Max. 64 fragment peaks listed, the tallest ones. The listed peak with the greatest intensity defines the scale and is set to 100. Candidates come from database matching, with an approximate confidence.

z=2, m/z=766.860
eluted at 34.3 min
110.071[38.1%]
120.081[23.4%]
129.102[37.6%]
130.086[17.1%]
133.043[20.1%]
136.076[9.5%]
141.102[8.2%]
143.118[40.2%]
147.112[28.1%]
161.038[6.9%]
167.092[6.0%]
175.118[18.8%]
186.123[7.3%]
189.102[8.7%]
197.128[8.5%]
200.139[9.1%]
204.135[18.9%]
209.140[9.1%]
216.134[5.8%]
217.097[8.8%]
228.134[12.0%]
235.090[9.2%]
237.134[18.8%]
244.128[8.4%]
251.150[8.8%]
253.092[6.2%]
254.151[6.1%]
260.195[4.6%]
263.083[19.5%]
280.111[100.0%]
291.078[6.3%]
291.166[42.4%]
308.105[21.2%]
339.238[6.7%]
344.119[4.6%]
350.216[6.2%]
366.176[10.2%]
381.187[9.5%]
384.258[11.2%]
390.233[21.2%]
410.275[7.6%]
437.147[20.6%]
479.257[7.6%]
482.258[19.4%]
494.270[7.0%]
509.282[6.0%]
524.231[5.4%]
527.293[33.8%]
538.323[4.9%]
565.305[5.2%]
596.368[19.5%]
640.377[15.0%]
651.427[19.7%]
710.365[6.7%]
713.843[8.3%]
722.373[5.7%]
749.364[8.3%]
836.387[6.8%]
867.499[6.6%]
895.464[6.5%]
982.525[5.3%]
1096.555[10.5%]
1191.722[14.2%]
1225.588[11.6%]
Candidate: C(cam)FENDNIIHVSGK, secure
PTMs: carbamidomethylation on C1 | Calculated mass: 1531.7089 Da | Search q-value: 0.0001
Assigned peaks:
  110.071 imm. H
  120.081 imm. F
  129.102 y1-H2O
  130.086 y1-NH3
  133.043 a1
  147.112 y1
  186.123 y2-H2O
  200.139 int. NI-CO
  204.135 y2
  209.140 int. HV-CO
  228.134 int. NI
  237.134 int. HV
  244.128 int. VSG
  251.150 int. IH
  280.111 a2
  291.166 y3
  308.105 b2
  344.119 int. NDN
  350.216 int. IHV
  381.187 int. HVSG
  390.233 y4
  437.147 b3
  509.282 y5-H2O
  527.293 y5
  640.377 y6
  867.499 y8
  982.525 y9
  1096.555 y10

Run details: Species sampled: Escherichia coli. Proteins were subjected to digestion with trypsin. Fragmentation: HCD; instrument: Q Exactive.